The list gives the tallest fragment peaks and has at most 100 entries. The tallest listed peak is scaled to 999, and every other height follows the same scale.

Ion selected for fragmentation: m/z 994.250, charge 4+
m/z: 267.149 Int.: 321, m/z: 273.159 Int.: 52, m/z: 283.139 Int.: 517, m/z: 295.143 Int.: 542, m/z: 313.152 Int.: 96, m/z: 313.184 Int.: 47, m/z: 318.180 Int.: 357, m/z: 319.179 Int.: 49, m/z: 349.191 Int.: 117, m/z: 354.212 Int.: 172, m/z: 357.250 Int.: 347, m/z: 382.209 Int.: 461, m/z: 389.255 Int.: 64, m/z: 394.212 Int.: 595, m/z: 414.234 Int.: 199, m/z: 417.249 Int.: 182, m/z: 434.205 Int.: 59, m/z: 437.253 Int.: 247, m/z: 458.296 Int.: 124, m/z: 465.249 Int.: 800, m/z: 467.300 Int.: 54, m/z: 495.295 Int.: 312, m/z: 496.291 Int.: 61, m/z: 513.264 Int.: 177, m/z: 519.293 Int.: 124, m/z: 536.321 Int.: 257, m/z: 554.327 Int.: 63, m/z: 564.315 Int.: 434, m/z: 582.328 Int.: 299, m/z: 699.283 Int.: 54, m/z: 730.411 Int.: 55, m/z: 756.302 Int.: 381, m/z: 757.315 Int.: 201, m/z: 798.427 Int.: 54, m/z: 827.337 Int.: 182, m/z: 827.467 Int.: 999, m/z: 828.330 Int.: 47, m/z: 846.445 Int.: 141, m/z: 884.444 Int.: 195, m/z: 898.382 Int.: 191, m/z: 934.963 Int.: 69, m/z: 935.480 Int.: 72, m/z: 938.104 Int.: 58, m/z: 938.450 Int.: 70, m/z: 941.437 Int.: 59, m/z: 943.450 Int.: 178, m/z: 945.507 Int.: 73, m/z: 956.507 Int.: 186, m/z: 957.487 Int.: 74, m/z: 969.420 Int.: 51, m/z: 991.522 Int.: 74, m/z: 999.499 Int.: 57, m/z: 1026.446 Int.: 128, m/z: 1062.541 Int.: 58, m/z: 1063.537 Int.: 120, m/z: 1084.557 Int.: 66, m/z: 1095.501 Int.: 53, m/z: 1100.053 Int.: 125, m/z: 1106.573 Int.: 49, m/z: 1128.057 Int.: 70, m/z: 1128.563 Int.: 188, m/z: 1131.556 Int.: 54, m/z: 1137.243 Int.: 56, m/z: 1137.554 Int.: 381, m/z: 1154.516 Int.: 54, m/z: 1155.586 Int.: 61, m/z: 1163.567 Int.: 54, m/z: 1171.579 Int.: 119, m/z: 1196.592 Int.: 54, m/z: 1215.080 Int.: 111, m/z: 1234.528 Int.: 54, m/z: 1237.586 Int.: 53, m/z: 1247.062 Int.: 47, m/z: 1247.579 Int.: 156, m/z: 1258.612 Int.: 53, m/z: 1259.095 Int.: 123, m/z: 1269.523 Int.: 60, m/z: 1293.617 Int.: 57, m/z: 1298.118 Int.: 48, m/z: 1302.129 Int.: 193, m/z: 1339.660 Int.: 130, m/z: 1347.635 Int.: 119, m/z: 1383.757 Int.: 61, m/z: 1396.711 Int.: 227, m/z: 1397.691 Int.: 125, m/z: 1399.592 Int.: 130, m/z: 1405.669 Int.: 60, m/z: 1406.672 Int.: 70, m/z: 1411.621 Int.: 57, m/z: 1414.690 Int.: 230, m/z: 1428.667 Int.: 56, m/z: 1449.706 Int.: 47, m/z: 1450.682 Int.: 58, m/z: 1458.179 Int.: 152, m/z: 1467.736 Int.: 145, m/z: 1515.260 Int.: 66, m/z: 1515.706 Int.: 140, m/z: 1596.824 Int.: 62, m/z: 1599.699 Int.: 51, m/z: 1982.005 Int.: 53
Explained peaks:
357.25: y3 +PLK
458.30: y4 +T
730.41: y7 +GSQ
827.47: y8 +P
414.23: y8²⁺
956.51: y9 +E
1084.56: y10 +Q
1155.59: y11 +A
1339.66: y13 +PS
1396.71: y14 +G
1467.74: y15 +A
798.43: y16²⁺ +K
884.44: y18²⁺ +GD
934.96: y19²⁺ +T
1982.01: y20 +L
991.52: y20²⁺
1128.06: y23²⁺ +GTD
1171.58: y24²⁺ +S
1215.08: y25²⁺ +S
1258.61: y26²⁺ +S
1302.13: y27²⁺ +S
1414.69: y29²⁺ +PQ
943.45: y29³⁺
1458.18: y30²⁺ +S
1137.24: y35³⁺
295.14: b2 +FF
394.21: b3 +V
465.25: b4 +A
564.32: b5 +V
846.45: b8 +PGQ
945.51: b9 +V
1449.71: y15-H2O
1293.62: y27-NH3²⁺
1405.67: y29-H2O²⁺
267.15: a2
437.25: a4
536.32: a5
283.14: int. PGQ
313.15: int. SPQ
318.18: int. FVA
354.21: int. KAGP
382.21: int. VPGQ
417.25: int. FVAV
495.30: int. PGQVI
1128.56: y23²⁺ isotope
Peptide: FFVAVPGQVISPQSSSSGTDLTGDKAGPSAQEPGSQTPLK selected as M+1 (90%)
Monoisotopic mass: 3971.9753 Da
Matched intensity: 65%
Cleavages seen: 27 of 39
Protein: C-Jun-amino-terminal kinase-interacting protein 4 (SPAG9, O60271)
Species: Homo sapiens
Observed mass: 3972.971 Da (M+1 peak)
Order not fixed by the main ion series: P6-Q8, P12-Q13, G18-D20, G23-D24, P28-S29, G34-Q36, P38-K40

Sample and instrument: Species: Homo sapiens. The sample: material: cultured cells; fraction: HILIC fraction 14. Proteins were proteolysed with trypsin. Ion dissociation was performed by HCD.